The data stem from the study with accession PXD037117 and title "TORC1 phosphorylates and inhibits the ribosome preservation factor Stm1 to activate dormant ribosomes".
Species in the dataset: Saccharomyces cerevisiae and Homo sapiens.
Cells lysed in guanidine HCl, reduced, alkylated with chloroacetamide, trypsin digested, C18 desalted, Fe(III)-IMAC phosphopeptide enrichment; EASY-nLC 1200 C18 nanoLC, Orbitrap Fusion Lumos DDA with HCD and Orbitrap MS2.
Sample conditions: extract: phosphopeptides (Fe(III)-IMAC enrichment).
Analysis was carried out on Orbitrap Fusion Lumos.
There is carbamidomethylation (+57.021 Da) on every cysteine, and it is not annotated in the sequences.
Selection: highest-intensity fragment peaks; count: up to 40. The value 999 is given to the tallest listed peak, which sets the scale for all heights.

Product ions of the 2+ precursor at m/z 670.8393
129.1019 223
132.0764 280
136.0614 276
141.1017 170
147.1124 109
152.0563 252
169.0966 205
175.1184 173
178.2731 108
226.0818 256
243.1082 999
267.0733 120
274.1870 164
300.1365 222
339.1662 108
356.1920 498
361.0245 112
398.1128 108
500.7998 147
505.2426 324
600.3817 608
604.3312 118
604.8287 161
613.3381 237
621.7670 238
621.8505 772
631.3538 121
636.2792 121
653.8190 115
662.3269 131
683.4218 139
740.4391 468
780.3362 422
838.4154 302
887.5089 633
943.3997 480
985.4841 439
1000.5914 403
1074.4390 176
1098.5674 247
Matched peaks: 175.12 [y1 +R], 274.19 [y2 +V], 600.38 [y5 +PTK], 838.42 [y7 +GT(ph)], 985.48 [y8 +F], 1098.57 [y9 +L], 243.11 [b2 +NQ], 356.19 [b3 +L], 683.42 [y6-H3PO4], 740.44 [y7-H3PO4], 887.51 [y8-H3PO4], 1000.59 [y9-H3PO4], 500.80 [y9-H3PO4^2], 226.08 [b2-NH3], 339.17 [b3-NH3], 621.85 [parent-H3PO4^2], 662.33 [parent-NH3^2]
Ranked matches:
* NQLFGT(ph)PTKVR | confident
Molecular formula: C56H94N17O19P; Theoretical neutral mass: 1339.6650 Da; Precursor mass error: -0.7 ppm; Intensity explained: 58%; Measured neutral mass: 1339.664 Da; Residues the ladder does not order: N1-Q2, G5-T6, P7-K9